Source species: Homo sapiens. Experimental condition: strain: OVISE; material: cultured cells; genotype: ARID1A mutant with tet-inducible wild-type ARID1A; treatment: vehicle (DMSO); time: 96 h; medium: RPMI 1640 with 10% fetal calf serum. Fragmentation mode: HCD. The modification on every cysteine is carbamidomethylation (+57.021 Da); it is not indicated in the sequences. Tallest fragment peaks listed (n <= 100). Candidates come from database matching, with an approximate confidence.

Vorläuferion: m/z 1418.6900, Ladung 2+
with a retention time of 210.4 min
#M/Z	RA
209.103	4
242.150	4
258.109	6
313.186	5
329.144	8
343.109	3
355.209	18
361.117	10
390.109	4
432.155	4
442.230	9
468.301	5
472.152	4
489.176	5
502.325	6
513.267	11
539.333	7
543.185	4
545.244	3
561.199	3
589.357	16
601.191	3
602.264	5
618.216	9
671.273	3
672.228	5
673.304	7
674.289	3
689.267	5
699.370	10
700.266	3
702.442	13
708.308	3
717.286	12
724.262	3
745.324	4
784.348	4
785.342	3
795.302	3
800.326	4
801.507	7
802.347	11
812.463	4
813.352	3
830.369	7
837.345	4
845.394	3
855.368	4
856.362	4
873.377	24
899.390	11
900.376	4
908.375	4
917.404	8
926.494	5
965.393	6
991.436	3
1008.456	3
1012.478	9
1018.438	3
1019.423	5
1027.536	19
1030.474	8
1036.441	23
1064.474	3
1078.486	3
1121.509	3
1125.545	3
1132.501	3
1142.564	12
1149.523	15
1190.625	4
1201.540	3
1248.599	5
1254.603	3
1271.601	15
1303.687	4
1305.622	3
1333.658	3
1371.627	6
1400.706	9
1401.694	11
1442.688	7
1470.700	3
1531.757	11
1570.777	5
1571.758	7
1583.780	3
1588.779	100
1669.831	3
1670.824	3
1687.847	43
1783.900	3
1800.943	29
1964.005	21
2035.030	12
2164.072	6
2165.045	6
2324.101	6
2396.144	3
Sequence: ALQEACEAYLVGLFEDTNLCAIHAK [secure, 99%]
Precursor error: +2.9 ppm
Explained intensity: 66%
Protein: Histone H3.1 (H3C1, P68431)
Taxon: Homo sapiens
Neutral mass: 2835.365 Da
Peaks accounted for: 1588.779 [y_14], 1687.847 [y_15], 1800.943 [y_16], 873.377 [b_8], 1036.441 [b_9], 1964.005 [y_17], 1027.536 [y_9], 355.209 [y_3], 1271.601 [y_11], 1149.523 [b_10], 1142.564 [y_10], 2035.030 [y_18], 802.347 [b_7], 1531.757 [y_13], 513.267 [b_5], 361.117 [int EAC], 699.370 [y_6], 442.230 [b_4], 1400.706 [b_13-18], 329.144 [int QEA], 539.333 [y_5], 673.304 [b_6], 1571.758 [y_14-17], 258.109 [int QE], 2324.101 [y_20], 2164.072 [y_19], 313.186 [b_3], 1570.777 [y_14-18], 926.494 [y_8], 468.301 [y_4], 1248.599 [b_11], 489.176 [int QEAC], 1019.423 [b_9-17], 432.155 [int ACEA], 209.103 [int HA], 856.362 [b_8-17], 855.368 [b_8-18], 242.150 [int LQ], 1670.824 [y_15-17], 1132.501 [b_10-17], 1305.622 [b_12], 343.109 [int EAC-18], 1669.831 [y_15-18], 1783.900 [y_16-17], 1018.438 [b_9-18], 1125.545 [y_10-17]